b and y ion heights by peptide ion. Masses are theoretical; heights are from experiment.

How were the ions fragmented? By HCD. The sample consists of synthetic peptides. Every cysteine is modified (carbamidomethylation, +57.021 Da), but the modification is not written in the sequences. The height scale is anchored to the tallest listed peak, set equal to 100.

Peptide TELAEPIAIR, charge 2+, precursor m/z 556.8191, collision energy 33
175.119|32 [y(1)+];231.098|83 [b(2)+];285.192|7 [y(5)++];288.203|36 [y(2)+];344.182|20 [b(3)+];359.240|8 [y(3)+];415.219|6 [b(4)+];472.324|3 [y(4)+];544.261|1 [b(5)+];569.377|100 [y(5)+];
698.420|38 [y(6)+];754.398|1 [b(7)+];769.457|76 [y(7)+];882.541|72 [y(8)+];1011.583|2 [y(9)+]

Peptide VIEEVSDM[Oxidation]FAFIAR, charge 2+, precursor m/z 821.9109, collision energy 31
175.119|97 [y(1)+];213.160|73 [b(2)+];246.156|28 [y(2)+];342.202|26 [b(3)+];471.245|54 [b(4)+];506.309|17 [y(4)+];570.313|13 [b(5)+];577.346|100 [y(5)+];651.313|1 [y(11)++];657.345|14 [b(6)+];
724.414|18 [y(6)+];871.449|13 [y(7)+];986.476|11 [y(8)+];1066.476|1 [b(9)+];1073.508|52 [y(9)+];1172.577|21 [y(10)+];1430.662|11 [y(12)+];1543.746|2 [y(13)+]

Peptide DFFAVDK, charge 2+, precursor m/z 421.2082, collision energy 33
147.113|36 [y(1)+];262.140|100 [y(2)+];263.103|18 [b(2)+];290.160|2 [y(5)++];361.208|36 [y(3)+];410.171|2 [b(3)+];432.245|48 [y(4)+];579.314|61 [y(5)+]

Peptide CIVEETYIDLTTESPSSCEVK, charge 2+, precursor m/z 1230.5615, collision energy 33
147.113|7 [y(1)+];246.181|8 [y(2)+];274.122|100 [b(2)+];373.190|82 [b(3)+]

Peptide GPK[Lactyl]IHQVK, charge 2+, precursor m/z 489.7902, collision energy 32
147.113|64 [y(1)+];155.081|37 [b(2)+];246.181|19 [y(2)+];355.198|100 [b(3)+];367.203|12 [b(6)++];374.240|18 [y(3)+];412.753|3 [y(6)++];461.279|47 [y(7)++];468.282|21 [b(4)+];511.299|44 [y(4)+];
605.341|21 [b(5)+];624.383|45 [y(5)+];733.399|19 [b(6)+];824.499|33 [y(6)+];832.468|15 [b(7)+]

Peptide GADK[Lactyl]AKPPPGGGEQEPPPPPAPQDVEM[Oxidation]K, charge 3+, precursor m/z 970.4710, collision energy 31
129.066|2 [b(2)+];147.113|2 [y(1)+];212.099|2 [y(3)++];244.093|1 [b(3)+];294.148|12 [y(2)+];423.191|11 [y(3)+];444.209|6 [b(4)+];515.246|27 [b(5)+];515.747|2 [y(9)++];522.259|9 [y(4)+];
564.274|27 [y(10)++];612.800|45 [y(11)++];643.341|7 [b(6)+];661.326|31 [y(12)++];681.836|10 [b(14)++];709.853|100 [y(13)++];740.394|8 [b(7)+];746.357|4 [b(15)++];774.374|1 [y(14)++];794.884|3 [b(16)++];
837.446|2 [b(8)+];862.398|11 [y(7)+];891.936|6 [b(18)++];933.435|4 [y(8)+];940.463|4 [b(19)++];1030.487|9 [y(9)+];1048.542|1 [b(11)+];1127.540|18 [y(10)+];1224.593|23 [y(11)+];1234.606|7 [b(13)+];
1321.646|17 [y(12)+];1362.665|3 [b(14)+];1418.698|9 [y(13)+];1491.707|48 [b(15)+];1588.760|1 [b(16)+]

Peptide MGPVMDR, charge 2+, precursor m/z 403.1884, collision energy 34
175.119|100 [y(1)+];189.069|11 [b(2)+];286.122|8 [b(3)+];290.146|14 [y(2)+];309.157|42 [y(5)++];421.186|99 [y(3)+];520.255|93 [y(4)+];617.308|41 [y(5)+];674.329|99 [y(6)+]

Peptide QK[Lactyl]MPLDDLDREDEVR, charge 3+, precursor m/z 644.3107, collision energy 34
175.119|77 [y(1)+];274.187|39 [y(2)+];329.182|14 [b(2)+];402.204|9 [y(6)++];403.230|14 [y(3)+];460.222|20 [b(3)+];516.259|23 [y(8)++];573.773|24 [y(9)++];631.286|16 [y(10)++];647.299|3 [y(5)+];
687.828|14 [y(11)++];736.355|100 [y(12)++];801.875|56 [y(13)++];901.933|8 [y(14)++]

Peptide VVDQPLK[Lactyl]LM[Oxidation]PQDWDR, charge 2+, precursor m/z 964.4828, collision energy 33
175.119|39 [y(1)+];199.144|38 [b(2)+];290.146|7 [y(2)+];314.171|17 [b(3)+];442.230|6 [b(4)+];476.225|33 [y(3)+];591.252|10 [y(4)+];652.366|4 [b(6)+];743.872|30 [y(11)++];816.363|100 [y(6)+];
877.427|4 [b(14)++];963.399|36 [y(7)+];1076.483|47 [y(8)+];1276.599|25 [y(9)+];1389.683|10 [y(10)+];1486.736|43 [y(11)+]